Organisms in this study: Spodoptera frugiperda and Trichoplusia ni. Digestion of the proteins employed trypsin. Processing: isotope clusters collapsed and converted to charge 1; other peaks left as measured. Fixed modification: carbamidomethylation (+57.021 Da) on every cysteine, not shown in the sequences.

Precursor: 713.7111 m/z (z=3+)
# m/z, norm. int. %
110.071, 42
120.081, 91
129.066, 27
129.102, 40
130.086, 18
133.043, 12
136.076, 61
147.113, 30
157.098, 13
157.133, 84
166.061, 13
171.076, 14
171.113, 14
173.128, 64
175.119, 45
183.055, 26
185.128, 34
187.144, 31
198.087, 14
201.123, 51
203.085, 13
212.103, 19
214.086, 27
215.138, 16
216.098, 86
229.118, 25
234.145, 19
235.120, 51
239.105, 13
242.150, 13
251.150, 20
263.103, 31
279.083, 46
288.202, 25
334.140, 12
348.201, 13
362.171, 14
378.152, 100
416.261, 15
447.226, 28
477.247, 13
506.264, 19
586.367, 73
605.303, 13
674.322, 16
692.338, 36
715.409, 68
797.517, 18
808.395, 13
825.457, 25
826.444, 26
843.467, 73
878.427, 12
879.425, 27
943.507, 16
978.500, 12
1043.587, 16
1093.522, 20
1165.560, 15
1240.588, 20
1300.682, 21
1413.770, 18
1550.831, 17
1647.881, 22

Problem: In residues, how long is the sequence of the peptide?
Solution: A total of 18 residues.

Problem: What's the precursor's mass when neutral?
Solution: The value is 2138.111 Da, the product of (m/z − 1.00728) and 3.

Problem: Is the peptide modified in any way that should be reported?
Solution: No reportable modification.

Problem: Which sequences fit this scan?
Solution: TNYLPHLEQSLQEGLQLR, 99%

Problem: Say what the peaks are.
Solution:
216.098: b2
843.467: y7
586.367: y5
715.409: y6
136.076: Y immonium
175.119: y1
110.071: H immonium
692.338: internal PHLEQS
826.444: y7-NH3
825.457: y7-H2O
288.202: y2
1647.881: y14
1300.682: y11
1413.770: y12
1550.831: y13
1043.587: y9
1165.560: b10-H2O
416.261: y3
198.087: b2-H2O
605.303: internal PHLEQ
348.201: internal LPH
477.247: internal PHLE

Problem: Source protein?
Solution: Myotubularin-related protein 5 isoform X1 (LOC118271233, A0A9R0DR61, Spodoptera frugiperda), residues 960 to 977 (shared; other genes: 1).

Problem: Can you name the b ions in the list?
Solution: b2.

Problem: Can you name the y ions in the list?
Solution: y1, y2, y3, y5, y6, y7, y9, y11, y12, y13 and y14.

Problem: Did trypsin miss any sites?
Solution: Missed cleavages: none.